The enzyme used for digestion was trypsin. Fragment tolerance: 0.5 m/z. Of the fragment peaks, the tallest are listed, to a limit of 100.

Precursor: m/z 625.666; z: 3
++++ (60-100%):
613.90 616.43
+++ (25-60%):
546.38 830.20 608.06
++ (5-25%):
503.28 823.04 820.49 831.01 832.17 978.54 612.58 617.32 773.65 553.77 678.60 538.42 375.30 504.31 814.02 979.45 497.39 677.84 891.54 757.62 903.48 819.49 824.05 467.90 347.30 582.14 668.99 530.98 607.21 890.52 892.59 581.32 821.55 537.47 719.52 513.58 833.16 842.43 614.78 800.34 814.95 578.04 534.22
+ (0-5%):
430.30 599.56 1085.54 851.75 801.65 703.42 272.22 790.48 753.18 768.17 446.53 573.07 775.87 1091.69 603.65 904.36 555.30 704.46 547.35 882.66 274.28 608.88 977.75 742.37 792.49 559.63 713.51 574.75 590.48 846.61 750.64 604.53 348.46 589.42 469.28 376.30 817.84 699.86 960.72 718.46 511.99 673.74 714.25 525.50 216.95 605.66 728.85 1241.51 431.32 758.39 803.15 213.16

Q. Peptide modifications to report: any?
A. No modification to report.

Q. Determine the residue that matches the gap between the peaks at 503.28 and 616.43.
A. gap=113.15; residue=leucine or isoleucine (L/I); residue mass=113.08

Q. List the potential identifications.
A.
- LVLTDGNSPSTSSIQTVR, probability 99%

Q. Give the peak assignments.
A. 213.16 b2; 274.28 y2; 375.30 y3; 376.30 y3 isotope; 503.28 y4; 504.31 y4 isotope; 538.42 y10^2+; 581.32 b6-H2O; 616.43 y5; 617.32 y5 isotope; 677.84 b14-H2O^2+; 703.42 y6; 713.51 b7; 790.48 y7; 823.04 y16-H2O^2+; 891.54 y8; 978.54 y9; 979.45 y9 isotope; 1085.54 b11

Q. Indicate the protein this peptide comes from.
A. Neuroglian (A0A8W8M0R5), residues 1209 to 1226; number of other genes with the same peptide: 3.

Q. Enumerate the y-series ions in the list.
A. y2, y3, y4, y5, y6, y7, y8, y9 and y10.